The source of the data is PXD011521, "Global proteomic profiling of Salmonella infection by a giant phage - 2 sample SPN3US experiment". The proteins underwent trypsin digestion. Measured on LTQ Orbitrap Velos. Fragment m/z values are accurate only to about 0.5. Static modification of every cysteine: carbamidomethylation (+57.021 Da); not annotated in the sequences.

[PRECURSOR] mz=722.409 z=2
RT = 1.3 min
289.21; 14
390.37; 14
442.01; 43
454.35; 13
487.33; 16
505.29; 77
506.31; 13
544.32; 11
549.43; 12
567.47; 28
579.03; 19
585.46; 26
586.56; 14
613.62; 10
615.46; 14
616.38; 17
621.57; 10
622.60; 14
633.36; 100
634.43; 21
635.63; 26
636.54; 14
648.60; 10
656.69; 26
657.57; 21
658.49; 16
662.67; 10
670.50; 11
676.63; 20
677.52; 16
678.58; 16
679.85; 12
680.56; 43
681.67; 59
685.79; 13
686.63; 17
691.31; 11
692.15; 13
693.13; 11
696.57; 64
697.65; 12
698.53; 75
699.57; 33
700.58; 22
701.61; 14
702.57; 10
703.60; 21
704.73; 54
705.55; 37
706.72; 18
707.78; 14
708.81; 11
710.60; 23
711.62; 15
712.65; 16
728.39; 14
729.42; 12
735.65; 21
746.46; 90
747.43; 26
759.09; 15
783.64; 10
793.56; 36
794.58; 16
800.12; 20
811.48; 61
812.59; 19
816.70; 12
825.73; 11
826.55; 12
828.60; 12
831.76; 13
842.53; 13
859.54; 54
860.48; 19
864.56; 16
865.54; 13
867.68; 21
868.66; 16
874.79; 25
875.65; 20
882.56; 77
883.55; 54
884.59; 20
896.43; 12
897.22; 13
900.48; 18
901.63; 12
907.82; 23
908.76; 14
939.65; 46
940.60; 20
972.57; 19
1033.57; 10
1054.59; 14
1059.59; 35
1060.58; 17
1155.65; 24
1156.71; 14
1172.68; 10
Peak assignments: y(2) +NR = 289.21, y(3) +T = 390.37, y(4) +D = 505.29, y(5) +Q = 633.36, y(6) +L = 746.46, y(7) +I = 859.54, y(8) +L = 972.57, y(9) +S = 1059.59, y(10) +I = 1172.68, y(11)²⁺ +A = 622.60, b(6) = 585.46, b(7) +I = 698.53, b(8) +L = 811.48, b(9) +Q = 939.65, b(10) +D = 1054.59, y(6)-H2O = 728.39, y(7)-NH3 = 842.53, b(5)-H2O = 454.35, b(8)-H2O = 793.56, b(11) or y(10)-NH3 = 1155.65, y(4) M+1 = 506.31, y(5) M+1 = 634.43, b(7) M+1 = 699.57, y(6) M+1 = 747.43, b(8)-H2O M+1 = 794.58, b(8) M+1 = 812.59, y(7) M+1 = 860.48, b(9) M+1 = 940.60, y(9) M+1 = 1060.58
Best hit: SLAISLILQDTNR
Certainty: very strong
Molecular formula: C62H110N18O21
Calculated monoisotopic mass: 1442.8093 Da
Neutral mass: 1442.803 Da
Residues whose order the peaks leave open: S1-L2, N12-R13